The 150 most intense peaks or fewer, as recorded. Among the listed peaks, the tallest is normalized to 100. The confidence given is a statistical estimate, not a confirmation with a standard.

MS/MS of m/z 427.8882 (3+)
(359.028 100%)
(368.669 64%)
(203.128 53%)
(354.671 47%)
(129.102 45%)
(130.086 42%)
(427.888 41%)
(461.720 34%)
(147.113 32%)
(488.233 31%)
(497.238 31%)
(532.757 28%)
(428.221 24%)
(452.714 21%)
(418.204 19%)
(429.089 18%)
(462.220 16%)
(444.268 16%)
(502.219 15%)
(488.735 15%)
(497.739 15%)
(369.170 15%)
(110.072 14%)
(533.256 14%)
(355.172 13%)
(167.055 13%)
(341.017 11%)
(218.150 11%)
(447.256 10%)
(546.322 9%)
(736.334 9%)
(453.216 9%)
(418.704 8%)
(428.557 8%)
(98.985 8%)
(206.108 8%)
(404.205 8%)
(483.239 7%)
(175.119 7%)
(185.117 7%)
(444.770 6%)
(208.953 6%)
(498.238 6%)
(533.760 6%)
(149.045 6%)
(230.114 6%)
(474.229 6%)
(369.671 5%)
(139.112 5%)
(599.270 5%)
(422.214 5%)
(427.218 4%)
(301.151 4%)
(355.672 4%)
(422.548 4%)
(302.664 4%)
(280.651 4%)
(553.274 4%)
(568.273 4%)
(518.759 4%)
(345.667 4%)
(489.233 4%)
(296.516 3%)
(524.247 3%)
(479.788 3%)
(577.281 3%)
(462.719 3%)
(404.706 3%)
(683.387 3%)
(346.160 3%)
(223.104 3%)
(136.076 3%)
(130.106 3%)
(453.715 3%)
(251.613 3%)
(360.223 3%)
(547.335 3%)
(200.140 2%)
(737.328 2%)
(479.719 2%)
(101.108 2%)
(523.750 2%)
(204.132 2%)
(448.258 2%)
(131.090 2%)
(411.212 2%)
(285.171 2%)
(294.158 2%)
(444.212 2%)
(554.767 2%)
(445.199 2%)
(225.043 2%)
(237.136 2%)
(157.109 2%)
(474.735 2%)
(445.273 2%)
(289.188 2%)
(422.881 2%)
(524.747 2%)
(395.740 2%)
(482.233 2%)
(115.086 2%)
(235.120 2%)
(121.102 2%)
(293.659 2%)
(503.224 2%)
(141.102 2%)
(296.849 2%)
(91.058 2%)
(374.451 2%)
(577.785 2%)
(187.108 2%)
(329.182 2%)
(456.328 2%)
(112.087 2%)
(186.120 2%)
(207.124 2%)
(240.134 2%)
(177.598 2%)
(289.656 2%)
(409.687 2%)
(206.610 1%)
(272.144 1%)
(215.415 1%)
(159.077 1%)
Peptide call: RQC(+57.02)GPHVSAAAK - 0.99
Modifications: carbamidomethylation on C3
Error: +1.5 ppm
Bonds covered: 10 of 11
Protein: mRNA (2'-O-methyladenosine-N(6)-)-methyltransferase (PCIF1, Q9H4Z3)
Location: 343-354
Organism: Homo sapiens
Neutral mass: 1280.643 Da
Peak assignments:
immonium K: 101.108
immonium H: 110.072
immonium R-NH3: 112.087
y1-H2O: 129.102
y1-NH3: 130.086
y1-H2O iso1: 130.106
y1-NH3 iso1: 131.090
y1: 147.113
int. SA: 159.077
int. VS: 187.108
y2-H2O: 200.140
int. PH-CO: 207.124
y2: 218.150
b3²⁺: 223.104
int. SAA: 230.114
int. PH: 235.120
int. HV: 237.136
b4²⁺: 251.613
b2: 285.171
y3: 289.188
int. SAAA: 301.151
int. VSAA: 329.182
y4: 360.223
b6²⁺: 368.669
b6²⁺ iso1: 369.170
b6²⁺ iso2: 369.671
b7-NH3²⁺: 409.687
b7²⁺: 418.204
b7²⁺ iso1: 418.704
p-NH3³⁺: 422.214
p-NH3³⁺ iso1: 422.548
p-NH3³⁺ iso2: 422.881
p³⁺: 427.888
p³⁺ iso1: 428.221
p³⁺ iso2: 428.557
b3: 445.199
y5: 447.256
y5 iso1: 448.258
b8-H2O²⁺: 452.714
b8-H2O²⁺ iso1: 453.216
b8-H2O²⁺ iso2: 453.715
b8²⁺: 461.720
b8²⁺ iso1: 462.220
b8²⁺ iso2: 462.719
a4: 474.229
b9-H2O²⁺: 488.233
b9-H2O²⁺ iso1: 488.735
b9-H2O²⁺ iso2: 489.233
b9²⁺: 497.238
b9²⁺ iso1: 497.739
b9²⁺ iso2: 498.238
b4: 502.219
b4 iso1: 503.224
b10-H2O²⁺: 523.750
b10-NH3²⁺: 524.247
b10-NH3²⁺ iso1: 524.747
b10²⁺: 532.757
b10²⁺ iso1: 533.256
b10²⁺ iso2: 533.760
y6: 546.322
y6 iso1: 547.335
y11-NH3²⁺: 554.767
b11²⁺: 568.273
b5: 599.270
y7: 683.387
b6: 736.334
b6 iso1: 737.328

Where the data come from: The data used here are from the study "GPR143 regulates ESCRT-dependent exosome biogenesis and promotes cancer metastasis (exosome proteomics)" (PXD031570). Species of origin: Homo sapiens. Conditions of this sample: strain: MCF7; material: exosomes. Instrument | Q Exactive.